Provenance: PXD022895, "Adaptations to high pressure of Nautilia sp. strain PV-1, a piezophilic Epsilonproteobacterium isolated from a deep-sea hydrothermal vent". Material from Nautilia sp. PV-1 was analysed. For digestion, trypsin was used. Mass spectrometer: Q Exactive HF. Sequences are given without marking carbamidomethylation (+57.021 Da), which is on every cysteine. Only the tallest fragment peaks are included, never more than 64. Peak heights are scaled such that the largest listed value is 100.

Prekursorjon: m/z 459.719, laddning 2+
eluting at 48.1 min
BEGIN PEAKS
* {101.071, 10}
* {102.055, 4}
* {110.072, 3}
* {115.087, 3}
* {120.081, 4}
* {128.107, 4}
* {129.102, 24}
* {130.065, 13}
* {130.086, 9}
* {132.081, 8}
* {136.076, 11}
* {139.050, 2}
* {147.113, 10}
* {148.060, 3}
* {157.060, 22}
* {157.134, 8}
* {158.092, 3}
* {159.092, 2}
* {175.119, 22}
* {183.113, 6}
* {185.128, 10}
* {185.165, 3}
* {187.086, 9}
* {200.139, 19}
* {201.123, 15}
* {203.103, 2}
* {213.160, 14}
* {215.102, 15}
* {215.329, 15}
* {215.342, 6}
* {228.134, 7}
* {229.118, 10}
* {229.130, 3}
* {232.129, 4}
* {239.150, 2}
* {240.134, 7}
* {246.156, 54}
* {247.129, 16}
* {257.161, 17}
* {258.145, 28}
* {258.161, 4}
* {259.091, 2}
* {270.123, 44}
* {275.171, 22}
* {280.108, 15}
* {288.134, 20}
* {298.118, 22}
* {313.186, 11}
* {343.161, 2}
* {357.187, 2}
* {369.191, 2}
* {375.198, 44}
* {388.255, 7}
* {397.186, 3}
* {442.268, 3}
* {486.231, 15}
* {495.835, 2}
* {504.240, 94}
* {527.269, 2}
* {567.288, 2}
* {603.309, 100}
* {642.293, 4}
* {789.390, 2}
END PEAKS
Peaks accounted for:
- 175.119: y1 +R
- 246.156: y2 +A
- 375.198: y3 +E
- 504.240: y4 +E
- 603.309: y5 +V
- 789.390: y6 +W
- 158.092: y1-NH3
- 229.130: y2-NH3
- 357.187: y3-H2O
- 486.231: y4-H2O
- 298.118: b2-H2O
- 397.186: b3-H2O
- 102.055: a1
- 288.134: a2
- 201.123: internal-VE-CO
- 229.118: internal-VE
- 259.091: internal-EE
- 159.092: Imm-W
Proposed peptide: EWVEEAR
Chance of being right: 99%
Mods: none | Molecular formula: C40H59N11O14 | Calculated monoisotopic mass: 917.4243 Da | Backbone bonds with an ion: 6 of 6 | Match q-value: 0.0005 | Neutral mass: 917.423 Da